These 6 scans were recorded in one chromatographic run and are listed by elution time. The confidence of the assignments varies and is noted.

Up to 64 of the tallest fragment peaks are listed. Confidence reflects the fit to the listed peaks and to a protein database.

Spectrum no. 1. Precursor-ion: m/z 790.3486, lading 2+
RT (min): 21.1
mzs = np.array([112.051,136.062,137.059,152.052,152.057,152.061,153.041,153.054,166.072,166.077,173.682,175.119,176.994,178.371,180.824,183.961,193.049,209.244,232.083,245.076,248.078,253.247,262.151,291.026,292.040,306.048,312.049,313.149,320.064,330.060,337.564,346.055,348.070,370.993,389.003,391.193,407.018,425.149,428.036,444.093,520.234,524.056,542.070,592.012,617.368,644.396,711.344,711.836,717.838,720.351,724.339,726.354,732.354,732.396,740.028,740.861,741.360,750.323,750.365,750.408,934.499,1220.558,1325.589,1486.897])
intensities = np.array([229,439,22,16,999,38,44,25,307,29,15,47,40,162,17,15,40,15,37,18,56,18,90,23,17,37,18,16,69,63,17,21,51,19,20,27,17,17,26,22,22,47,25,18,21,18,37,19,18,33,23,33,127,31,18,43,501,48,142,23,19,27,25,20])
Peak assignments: 175.119 (y1) | 262.151 (y2) | 391.193 (y3) | 520.234 (y4) | 617.368 (b3-H3PO4) | 732.396 (b4-H3PO4) | 741.360 (parent-H3PO4^2) | 750.323 (y6) | 1220.558 (b8-H3PO4)
Sequence: [TMTpro]-RSS[Phospho]DTEEESR [55%]; alternatively [TMTpro]-RS[Phospho]SDTEEESR [40%]
Species: Mus musculus
Precursor neutral mass: 1578.683 Da

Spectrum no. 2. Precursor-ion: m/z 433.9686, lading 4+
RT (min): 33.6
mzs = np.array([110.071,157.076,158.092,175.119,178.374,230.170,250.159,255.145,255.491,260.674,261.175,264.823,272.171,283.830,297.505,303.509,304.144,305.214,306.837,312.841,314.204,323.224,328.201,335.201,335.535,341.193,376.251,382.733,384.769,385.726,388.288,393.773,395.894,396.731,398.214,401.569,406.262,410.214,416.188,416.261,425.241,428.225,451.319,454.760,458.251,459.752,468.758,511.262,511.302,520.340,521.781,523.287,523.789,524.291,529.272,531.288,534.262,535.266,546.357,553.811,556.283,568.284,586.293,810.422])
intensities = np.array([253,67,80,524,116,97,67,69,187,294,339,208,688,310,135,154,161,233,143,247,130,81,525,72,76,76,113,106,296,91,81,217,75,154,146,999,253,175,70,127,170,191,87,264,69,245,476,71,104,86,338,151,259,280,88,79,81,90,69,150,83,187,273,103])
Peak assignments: 110.071 (imm(H)) | 158.092 (y1-NH3) | 175.119 (y1) | 255.145 (y2-NH3) | 264.823 (b4^3) | 272.171 (y2) | 283.830 (b5^3) | 305.214 (intact tag) | 312.841 (b6^3) | 328.201 (b3^2) | 341.193 (y3-H3PO4) | 396.731 (b4^2) | 425.241 (b5^2) | 428.225 (y4-H3PO4) | 459.752 (b6-H2O^2) | 468.758 (b6^2) | 529.272 (y5-H3PO4) | 553.811 (b8^2) | 586.293 (y6-H3PO4)
Sequence: [TMTpro]-RGHHGSLGTSS[Phospho]PR [98%]
PTMs: a TMTpro tag on the N-terminus and phosphorylation on S11
Species: Mus musculus
Precursor neutral mass: 1731.845 Da

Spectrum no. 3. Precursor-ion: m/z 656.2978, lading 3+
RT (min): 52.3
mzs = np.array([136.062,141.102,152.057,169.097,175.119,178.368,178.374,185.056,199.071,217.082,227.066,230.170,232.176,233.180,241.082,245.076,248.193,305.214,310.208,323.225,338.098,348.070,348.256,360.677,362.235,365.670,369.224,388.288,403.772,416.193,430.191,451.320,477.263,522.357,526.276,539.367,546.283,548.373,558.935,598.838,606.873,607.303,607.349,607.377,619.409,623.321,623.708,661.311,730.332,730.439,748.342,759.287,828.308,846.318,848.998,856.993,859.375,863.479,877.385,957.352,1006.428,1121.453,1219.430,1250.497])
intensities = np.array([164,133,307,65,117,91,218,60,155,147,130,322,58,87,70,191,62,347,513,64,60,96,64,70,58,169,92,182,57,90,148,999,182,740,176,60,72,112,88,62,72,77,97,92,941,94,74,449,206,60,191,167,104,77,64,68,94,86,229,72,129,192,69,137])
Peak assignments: 141.102 (int PA-CO) | 169.097 (int PA) | 199.071 (int SE-H2O) | 217.082 (int SE) | 227.066 (int ED-H2O) | 245.076 (int ED) | 305.214 (intact tag) | 310.208 (y3^2) | 362.235 (b1) | 451.320 (y1) | 477.263 (b2) | 522.357 (y2) | 546.283 (b3-H3PO4) | 619.409 (y3) | 661.311 (b4-H3PO4) | 730.439 (y4-H2O) | 748.342 (b5-H3PO4) | 759.287 (b4) | 828.308 (b5-H2O) | 846.318 (b5) | 863.479 (y5) | 877.385 (b6-H3PO4) | 957.352 (b6-H2O) | 1006.428 (b7-H3PO4) | 1121.453 (b8-H3PO4) | 1219.430 (b8) | 1250.497 (b9-H3PO4)
Sequence: [TMTpro]-GDS[Phospho]DSEEDEPAK[TMTpro] [99%]
PTMs: a TMTpro tag on the N-terminus, phosphorylation on S3 and a TMTpro tag on K12
Species: Mus musculus
Precursor neutral mass: 1965.872 Da

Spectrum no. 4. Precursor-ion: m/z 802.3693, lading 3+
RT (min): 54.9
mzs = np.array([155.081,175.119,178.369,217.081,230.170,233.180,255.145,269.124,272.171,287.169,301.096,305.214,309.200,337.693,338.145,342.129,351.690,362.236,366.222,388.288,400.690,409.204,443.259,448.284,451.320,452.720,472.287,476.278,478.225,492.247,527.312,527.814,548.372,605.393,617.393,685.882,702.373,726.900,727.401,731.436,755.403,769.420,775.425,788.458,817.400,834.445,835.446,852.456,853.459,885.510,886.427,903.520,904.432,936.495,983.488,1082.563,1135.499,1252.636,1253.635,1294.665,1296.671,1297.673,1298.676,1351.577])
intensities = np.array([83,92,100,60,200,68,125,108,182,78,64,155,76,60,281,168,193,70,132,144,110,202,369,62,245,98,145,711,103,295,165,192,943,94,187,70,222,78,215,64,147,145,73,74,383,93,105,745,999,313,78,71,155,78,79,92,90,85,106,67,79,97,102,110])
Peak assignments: 155.081 (int PG) | 217.081 (int SE) | 269.124 (int PGN) | 305.214 (intact tag) | 309.200 (y3-H3PO4^2) | 342.129 (int PED) | 362.236 (b1) | 366.222 (y4-H3PO4^2) | 443.259 (y6-H3PO4^2) | 448.284 (a2) | 451.320 (y1) | 476.278 (b2) | 492.247 (y6^2) | 548.372 (y2) | 617.393 (y3-H3PO4) | 702.373 (b4) | 731.436 (y4-H3PO4) | 788.458 (y5-H3PO4) | 817.400 (b5) | 885.510 (y6-H3PO4) | 886.427 (y5) | 904.432 (b6) | 983.488 (y6) | 1135.499 (b8) | 1351.577 (b10)
Sequence: [TMTpro]-GNPEDSC[Carbamidomethyl]ASEAPGNS[Phospho]PK[TMTpro] [99%]
PTMs: a TMTpro tag on the N-terminus, carbamidomethylation on C7, phosphorylation on S15 and a TMTpro tag on K17
Species: Mus musculus
Precursor neutral mass: 2404.086 Da

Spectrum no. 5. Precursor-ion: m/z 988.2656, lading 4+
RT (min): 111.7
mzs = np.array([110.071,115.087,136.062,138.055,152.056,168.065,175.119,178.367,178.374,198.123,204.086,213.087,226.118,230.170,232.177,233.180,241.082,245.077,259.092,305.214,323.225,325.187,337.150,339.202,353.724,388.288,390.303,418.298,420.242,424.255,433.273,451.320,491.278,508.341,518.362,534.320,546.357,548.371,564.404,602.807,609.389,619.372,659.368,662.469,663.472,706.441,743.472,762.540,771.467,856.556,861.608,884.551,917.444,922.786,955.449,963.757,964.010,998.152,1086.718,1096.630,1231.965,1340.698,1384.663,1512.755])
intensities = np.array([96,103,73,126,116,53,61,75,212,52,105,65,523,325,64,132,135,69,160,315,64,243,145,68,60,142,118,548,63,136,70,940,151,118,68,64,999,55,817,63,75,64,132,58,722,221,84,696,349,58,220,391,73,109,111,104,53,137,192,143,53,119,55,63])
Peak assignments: 110.071 (imm(H)) | 198.123 (int QP-CO) | 213.087 (int PD) | 226.118 (int QP) | 245.077 (int DE) | 305.214 (intact tag) | 325.187 (int PQV) | 339.202 (int PQL) | 390.303 (a1) | 418.298 (b1) | 424.255 (int PQVV) | 451.320 (y1) | 518.362 (a2) | 546.357 (b2) | 564.404 (y2) | 663.472 (y3) | 743.472 (a4) | 762.540 (y4) | 771.467 (b4) | 856.556 (a5) | 861.608 (y5) | 884.551 (b5) | 955.449 (b19^3) | 1086.718 (y7) | 1096.630 (b7) | 1340.698 (b9)
Sequence: [TMTpro]-IQPQLPDEDGNHS[Phospho]DK[TMTpro]EDEQPQVVVLK[TMTpro] [90%]
PTMs: a TMTpro tag on the N-terminus, phosphorylation on S13, a TMTpro tag on K15 and a TMTpro tag on K26
Species: Mus musculus
Precursor neutral mass: 3949.033 Da

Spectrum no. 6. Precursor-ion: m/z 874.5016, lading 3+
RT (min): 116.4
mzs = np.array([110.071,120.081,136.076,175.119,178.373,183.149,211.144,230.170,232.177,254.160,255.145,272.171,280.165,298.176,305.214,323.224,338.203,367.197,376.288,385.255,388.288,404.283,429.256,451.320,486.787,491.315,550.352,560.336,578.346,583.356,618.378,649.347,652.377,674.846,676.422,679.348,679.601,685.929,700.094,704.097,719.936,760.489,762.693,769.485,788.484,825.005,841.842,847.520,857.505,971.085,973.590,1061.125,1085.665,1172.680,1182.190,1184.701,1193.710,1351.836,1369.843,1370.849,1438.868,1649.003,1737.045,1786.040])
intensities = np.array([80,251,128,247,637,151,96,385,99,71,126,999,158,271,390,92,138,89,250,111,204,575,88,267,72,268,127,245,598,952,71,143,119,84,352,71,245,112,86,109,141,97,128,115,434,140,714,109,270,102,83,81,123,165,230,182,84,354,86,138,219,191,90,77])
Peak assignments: 175.119 (y1) | 183.149 (int PL-CO) | 211.144 (int PL) | 254.160 (y2-H2O) | 255.145 (y2-NH3) | 272.171 (y2) | 280.165 (int SPL-H2O) | 298.176 (int SPL) | 305.214 (intact tag) | 376.288 (a1) | 385.255 (y3) | 404.283 (b1) | 491.315 (b2) | 550.352 (a3) | 560.336 (b3-H2O) | 578.346 (b3) | 583.356 (y5) | 652.377 (y6-H3PO4) | 676.422 (y10-H3PO4^2) | 719.936 (y11-H3PO4^2) | 760.489 (a5) | 788.484 (b5) | 825.005 (y13-H3PO4^2) | 841.842 (parent-H3PO4^3) | 857.505 (b6-H2O) | 971.085 (b14-H3PO4^2) | 973.590 (y16-H3PO4^2) | 1172.680 (b9) | 1351.836 (y10-H3PO4) | 1438.868 (y11-H3PO4) | 1649.003 (y13-H3PO4)
Sequence: [TMTpro]-VSSPLSPLSPGIK[TMTpro]S[Phospho]PTIPR [99%]
PTMs: a TMTpro tag on the N-terminus, a TMTpro tag on K13 and phosphorylation on S14
Species: Mus musculus
Precursor neutral mass: 2620.483 Da

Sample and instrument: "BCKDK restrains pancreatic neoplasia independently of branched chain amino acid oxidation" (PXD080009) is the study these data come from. Origin (species): Mus musculus. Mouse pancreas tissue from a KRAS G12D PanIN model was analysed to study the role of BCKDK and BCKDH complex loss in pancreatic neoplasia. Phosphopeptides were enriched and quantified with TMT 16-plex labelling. Experimental condition: material: pancreas tissue; extract: phosphopeptide enrichment (Fe-NTA). The proteins had been digested by trypsin. Instrument used: Orbitrap Fusion Lumos. Fragmentation used: HCD.